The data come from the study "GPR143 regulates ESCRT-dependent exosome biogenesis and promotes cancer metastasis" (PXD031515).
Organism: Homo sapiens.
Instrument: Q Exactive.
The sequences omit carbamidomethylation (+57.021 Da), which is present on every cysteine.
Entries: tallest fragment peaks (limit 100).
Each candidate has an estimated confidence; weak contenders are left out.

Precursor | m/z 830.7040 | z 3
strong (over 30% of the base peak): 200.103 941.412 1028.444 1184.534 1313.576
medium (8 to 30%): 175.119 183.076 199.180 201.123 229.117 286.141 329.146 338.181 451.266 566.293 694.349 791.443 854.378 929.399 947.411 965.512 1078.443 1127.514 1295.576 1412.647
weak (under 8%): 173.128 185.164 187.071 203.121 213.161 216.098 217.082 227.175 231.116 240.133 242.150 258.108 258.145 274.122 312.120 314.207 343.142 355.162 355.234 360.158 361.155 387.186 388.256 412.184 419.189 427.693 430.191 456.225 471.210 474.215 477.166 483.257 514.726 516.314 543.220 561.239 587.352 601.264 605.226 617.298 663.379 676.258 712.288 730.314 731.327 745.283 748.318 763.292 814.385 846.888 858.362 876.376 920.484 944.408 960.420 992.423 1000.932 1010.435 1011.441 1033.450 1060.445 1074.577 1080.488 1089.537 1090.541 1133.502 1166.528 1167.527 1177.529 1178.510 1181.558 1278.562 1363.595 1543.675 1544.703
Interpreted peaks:
y1 +R 175.12
y2 +Y 338.18
y3 +L 451.27
y4 +D 566.29
y5 +Q 694.35
y6 +C 854.38
y6++ 427.69
y7 +S 941.41
y7++ 471.21
y8 +S 1028.44
y8++ 514.73
y9 +V 1127.51
y10 +G 1184.53
y11 +E 1313.58
y12 +V 1412.65
y13 +M 1543.68
b2 +AQ 200.10
b3 +E 329.15
b4 +T 430.19
b5 +M 561.24
b6 +D 676.26
b7 +S 763.29
b8 +L 876.38
b9 +A 947.41
b10 +M 1078.44
b11 +V 1177.53
b13 +EG 1363.60
y8-H2O 1010.44
y10-H2O 1166.53
y11-H2O 1295.58
b2-NH3 183.08
b3-NH3 312.12
b4-H2O 412.18
b5-H2O 543.22
b7-H2O 745.28
b8-H2O 858.36
b9-H2O 929.40
b10-H2O 1060.45
int SL-CO 173.13
int EG 187.07
int SL 201.12
int MV-CO 203.12
int VE 229.12
int MV 231.12
int QE 258.11
int VEG 286.14
int MVE 360.16
int DSLA 387.19
int ETMD 477.17
y8-H2O isotope 1011.44
y10-H2O isotope 1167.53
y13 isotope 1544.70
Peptide call: AQETMDSLAMVEGVSSCQDLYR - confident, 99%
Modified residues: only the fixed ones | Molecular formula: C101H164N28O39S3 | Calculated mass: 2489.0873 Da | Matched intensity: 73% | Bond coverage: 20 of 21 | Protein: Dynein axonemal assembly factor 5 (DNAAF5, Q86Y56) | Location: 539-560 | Protein's organism: Homo sapiens | Measured neutral mass: 2489.090 Da | Residues whose order the peaks leave open: A1-Q2